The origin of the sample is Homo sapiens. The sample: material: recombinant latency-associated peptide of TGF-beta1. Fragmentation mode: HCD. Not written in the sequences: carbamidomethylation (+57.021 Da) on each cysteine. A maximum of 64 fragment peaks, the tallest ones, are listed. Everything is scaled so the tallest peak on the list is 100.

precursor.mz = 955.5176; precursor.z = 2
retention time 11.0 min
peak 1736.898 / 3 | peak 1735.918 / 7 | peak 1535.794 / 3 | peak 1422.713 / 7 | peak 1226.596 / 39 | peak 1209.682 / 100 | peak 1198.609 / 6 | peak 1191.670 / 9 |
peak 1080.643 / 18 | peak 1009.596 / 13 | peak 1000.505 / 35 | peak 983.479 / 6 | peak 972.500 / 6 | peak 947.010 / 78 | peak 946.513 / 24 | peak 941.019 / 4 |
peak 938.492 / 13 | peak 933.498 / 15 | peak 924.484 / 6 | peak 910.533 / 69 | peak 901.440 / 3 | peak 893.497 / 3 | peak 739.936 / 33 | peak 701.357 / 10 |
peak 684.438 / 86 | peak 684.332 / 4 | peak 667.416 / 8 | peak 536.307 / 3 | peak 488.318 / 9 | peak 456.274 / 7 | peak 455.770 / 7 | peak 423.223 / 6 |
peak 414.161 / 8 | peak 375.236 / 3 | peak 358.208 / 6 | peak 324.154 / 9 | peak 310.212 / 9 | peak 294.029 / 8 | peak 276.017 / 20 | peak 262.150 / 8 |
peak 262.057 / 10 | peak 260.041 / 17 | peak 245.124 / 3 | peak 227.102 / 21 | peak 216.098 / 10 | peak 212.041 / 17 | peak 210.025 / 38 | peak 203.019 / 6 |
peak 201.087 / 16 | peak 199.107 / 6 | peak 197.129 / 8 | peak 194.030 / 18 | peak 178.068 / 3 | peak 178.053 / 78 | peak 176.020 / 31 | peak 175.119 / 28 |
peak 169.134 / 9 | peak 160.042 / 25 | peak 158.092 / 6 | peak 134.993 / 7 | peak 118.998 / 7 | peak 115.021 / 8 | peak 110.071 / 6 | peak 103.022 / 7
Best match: NTSELREAVPEPVLLSR (confidence 99%)
Formula: C82H140N24O28
Monoisotopic mass: 1909.0269 Da
Mass error: -3.3 ppm
Intensity explained: 68%
Protein match: Transforming growth factor beta-1 proprotein (TGFB1, P01137)
Observed mass: 1909.021 Da
Fragment annotation:
peak 1736.898 / 3 ? | peak 1735.918 / 7 b16 | peak 1535.794 / 3 b14 | peak 1422.713 / 7 b13 | peak 1226.596 / 39 b11 | peak 1209.682 / 100 y11 | peak 1198.609 / 6 a11 | peak 1191.670 / 9 y11-H2O |
peak 1080.643 / 18 y10 | peak 1009.596 / 13 y9 | peak 1000.505 / 35 b9 | peak 983.479 / 6 b9-NH3 | peak 972.500 / 6 ? | peak 947.010 / 78 p-NH3++ | peak 946.513 / 24 p-H2O++ | peak 941.019 / 4 ? |
peak 938.492 / 13 ? | peak 933.498 / 15 ? | peak 924.484 / 6 ? | peak 910.533 / 69 y8 | peak 901.440 / 3 b8 | peak 893.497 / 3 y8-NH3 | peak 739.936 / 33 y13++ | peak 701.357 / 10 b6 |
peak 684.438 / 86 y6 | peak 684.332 / 4 b6-NH3 | peak 667.416 / 8 y6-NH3 | peak 536.307 / 3 int. PEPVL | peak 488.318 / 9 y4 | peak 456.274 / 7 y8++ M+1 | peak 455.770 / 7 y8++ | peak 423.223 / 6 int. VPEP |
peak 414.161 / 8 b4-H2O | peak 375.236 / 3 y3 | peak 358.208 / 6 y3-NH3 | peak 324.154 / 9 int. PEP | peak 310.212 / 9 int. PVL | peak 294.029 / 8 ? | peak 276.017 / 20 ? | peak 262.150 / 8 y2 |
peak 262.057 / 10 ? | peak 260.041 / 17 ? | peak 245.124 / 3 y2-NH3 | peak 227.102 / 21 int. PE | peak 216.098 / 10 b2 | peak 212.041 / 17 ? | peak 210.025 / 38 ? | peak 203.019 / 6 ? |
peak 201.087 / 16 int. EA | peak 199.107 / 6 int. PE-CO | peak 197.129 / 8 int. VP | peak 194.030 / 18 ? | peak 178.068 / 3 ? | peak 178.053 / 78 ? | peak 176.020 / 31 ? | peak 175.119 / 28 y1 |
peak 169.134 / 9 int. VP-CO | peak 160.042 / 25 ? | peak 158.092 / 6 y1-NH3 | peak 134.993 / 7 ? | peak 118.998 / 7 ? | peak 115.021 / 8 ? | peak 110.071 / 6 ? | peak 103.022 / 7 ?